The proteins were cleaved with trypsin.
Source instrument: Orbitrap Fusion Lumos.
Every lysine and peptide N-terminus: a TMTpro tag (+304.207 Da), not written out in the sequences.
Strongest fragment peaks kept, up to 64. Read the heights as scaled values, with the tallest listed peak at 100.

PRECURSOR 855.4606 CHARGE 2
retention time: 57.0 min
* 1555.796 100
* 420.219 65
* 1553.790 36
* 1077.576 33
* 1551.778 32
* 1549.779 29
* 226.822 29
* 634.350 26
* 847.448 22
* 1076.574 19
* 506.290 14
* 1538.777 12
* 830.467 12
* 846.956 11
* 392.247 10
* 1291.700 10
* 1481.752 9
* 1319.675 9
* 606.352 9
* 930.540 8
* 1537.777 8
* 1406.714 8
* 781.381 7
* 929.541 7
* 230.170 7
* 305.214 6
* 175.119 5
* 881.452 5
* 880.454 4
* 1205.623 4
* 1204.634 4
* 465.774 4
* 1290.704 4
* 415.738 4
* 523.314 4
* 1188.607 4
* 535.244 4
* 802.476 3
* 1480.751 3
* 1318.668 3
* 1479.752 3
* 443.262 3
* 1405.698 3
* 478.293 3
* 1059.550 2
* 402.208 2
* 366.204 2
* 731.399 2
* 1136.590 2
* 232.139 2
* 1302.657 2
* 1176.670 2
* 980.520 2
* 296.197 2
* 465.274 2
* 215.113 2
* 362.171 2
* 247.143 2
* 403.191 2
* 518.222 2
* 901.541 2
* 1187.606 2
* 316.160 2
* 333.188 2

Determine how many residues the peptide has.
A total of 13 residues.

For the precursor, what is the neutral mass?
Result 1708.907 Da; calc: (m/z − 1.00728) × 2.

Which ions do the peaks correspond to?
y1 (175.12) | y2-NH3 (215.11) | y2 (232.14) | internal PVV (296.20) | tag ion (305.21) | y3-NH3 (316.16) | y3 (333.19) | internal FVD (362.17) | b1 (392.25) | y4-H2O (402.21) | y4-NH3 (403.19) | y4 (420.22) | internal PVVF (443.26) | a2 (478.29) | b2 (506.29) | y5-NH3 (518.22) | y5 (535.24) | a3 (606.35) | b3 (634.35) | b4 (731.40) | y7 (781.38) | a5 (802.48) | b5 (830.47) | prec-NH3++ (846.96) | y8 (880.45) | y8 M+1 (881.45) | a6 (901.54) | b6 (929.54) | b6 M+1 (930.54) | y10-NH3 (1059.55) | y10 (1076.57) | y11-NH3 (1187.61) | y11 (1204.63) | b9 (1290.70) | y12 (1318.67)

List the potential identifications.
- SNQPVVFVDSTGR (very high, 99%)

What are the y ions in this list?
y1, y2, y3, y4, y5, y7, y8, y10, y11 and y12.

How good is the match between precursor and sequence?
Against the calculated m/z of 855.4607, the error is -0.1 ppm.